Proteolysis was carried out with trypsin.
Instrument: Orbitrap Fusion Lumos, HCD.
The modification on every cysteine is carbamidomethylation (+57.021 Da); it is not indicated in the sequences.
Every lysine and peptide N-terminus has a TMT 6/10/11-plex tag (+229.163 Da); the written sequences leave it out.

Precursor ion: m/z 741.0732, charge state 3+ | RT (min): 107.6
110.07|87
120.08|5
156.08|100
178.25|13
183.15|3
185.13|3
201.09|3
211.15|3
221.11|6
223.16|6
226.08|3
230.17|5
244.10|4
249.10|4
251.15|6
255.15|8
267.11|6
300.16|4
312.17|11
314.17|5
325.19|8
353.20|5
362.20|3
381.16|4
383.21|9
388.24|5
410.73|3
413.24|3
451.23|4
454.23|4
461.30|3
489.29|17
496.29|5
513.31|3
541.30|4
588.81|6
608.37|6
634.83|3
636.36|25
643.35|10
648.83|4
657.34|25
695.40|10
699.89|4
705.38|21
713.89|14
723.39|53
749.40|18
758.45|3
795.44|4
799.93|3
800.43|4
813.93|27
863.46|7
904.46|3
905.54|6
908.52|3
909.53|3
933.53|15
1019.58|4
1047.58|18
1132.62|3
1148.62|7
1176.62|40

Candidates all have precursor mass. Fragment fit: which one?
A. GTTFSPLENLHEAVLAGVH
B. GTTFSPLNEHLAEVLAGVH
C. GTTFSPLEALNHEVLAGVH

Answer: B, GTTFSPLNEHLAEVLAGVH. b and y ions matched in the spectrum: 15 for A, 19 for B and 13 for C.

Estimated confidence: confident, 99%
Assignments: 110.07 [immonium H]; 120.08 [immonium F]; 156.08 [y1]; 183.15 [int(PL-CO)]; 185.13 [int(LA)]; 201.09 [int(AE)]; 211.15 [int(PL)]; 223.16 [int(HL-CO)]; 226.08 [int(NE-H2O)]; 230.17 [intact tag]; 244.10 [int(NE)]; 249.10 [int(EH-H2O)]; 251.15 [int(HL)]; 255.15 [y2]; 267.11 [int(EH)]; 300.16 [int(AEV)]; 312.17 [y3]; 314.17 [int(LAE)]; 325.19 [int(PLN)]; 381.16 [int(NEH)]; 383.21 [y4]; 388.24 [b2]; 413.24 [int(LAEV)]; 451.23 [int(EHLA)]; 454.23 [int(PLNE)]; 461.30 [a3]; 489.29 [b3]; 496.29 [y5]; 608.37 [a4]; 636.36 [b4]; 648.83 [b10-NH3 2+]; 657.34 [b10 2+]; 695.40 [a5]; 705.38 [b5-H2O]; 713.89 [b11 2+]; 723.39 [b5]; 749.40 [b12 2+]; 795.44 [y8]; 813.93 [b13 2+]; 863.46 [b14 2+]; 905.54 [a7]; 908.52 [y9]; 909.53 [y9 M+1]; 933.53 [b7]; 1019.58 [a8]; 1047.58 [b8]; 1148.62 [a9]; 1176.62 [b9]